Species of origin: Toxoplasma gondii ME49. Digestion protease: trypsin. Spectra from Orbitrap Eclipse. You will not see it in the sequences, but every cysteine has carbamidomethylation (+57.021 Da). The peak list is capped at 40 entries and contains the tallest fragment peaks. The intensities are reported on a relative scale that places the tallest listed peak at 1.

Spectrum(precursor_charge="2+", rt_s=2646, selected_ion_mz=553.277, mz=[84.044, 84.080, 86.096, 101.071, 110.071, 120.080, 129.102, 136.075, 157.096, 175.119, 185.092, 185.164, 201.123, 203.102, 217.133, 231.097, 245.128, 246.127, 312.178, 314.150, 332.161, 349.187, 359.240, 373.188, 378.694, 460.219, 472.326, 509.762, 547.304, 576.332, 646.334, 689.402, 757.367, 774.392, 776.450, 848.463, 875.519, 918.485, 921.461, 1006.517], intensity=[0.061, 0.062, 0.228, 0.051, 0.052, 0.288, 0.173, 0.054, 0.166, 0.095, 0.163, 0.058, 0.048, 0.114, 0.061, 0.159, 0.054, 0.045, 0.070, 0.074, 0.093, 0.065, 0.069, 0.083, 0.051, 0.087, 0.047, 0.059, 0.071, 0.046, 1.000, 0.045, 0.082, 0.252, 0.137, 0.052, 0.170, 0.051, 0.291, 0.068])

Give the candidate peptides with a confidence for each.
SPFQPLCTR (confidence 99%)

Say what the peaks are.
m/z 84.044: immonium Q-NH3
m/z 86.096: immonium L/I
m/z 101.071: immonium Q
m/z 120.080: immonium F
m/z 157.096: a2
m/z 175.119: y1
m/z 185.092: b2
m/z 217.133: int PF-CO
m/z 245.128: int PF
m/z 314.150: b3-H2O
m/z 332.161: b3
m/z 373.188: int PFQ
m/z 378.694: y6-H2O(2+)
m/z 460.219: b4
m/z 509.762: y8(2+)
m/z 646.334: y5
m/z 757.367: y6-NH3
m/z 774.392: y6
m/z 921.461: y7

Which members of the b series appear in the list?
b2, b3 and b4.

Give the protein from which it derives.
60S ribosomal export protein NMD3 (TGME49_216480, S8EWU8), residues 320 to 328.

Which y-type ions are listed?
y1, y5, y6, y7 and y8.

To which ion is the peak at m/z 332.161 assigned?
It is b3 at m/z 332.161: the first 3 residues (SPF), charge 1+.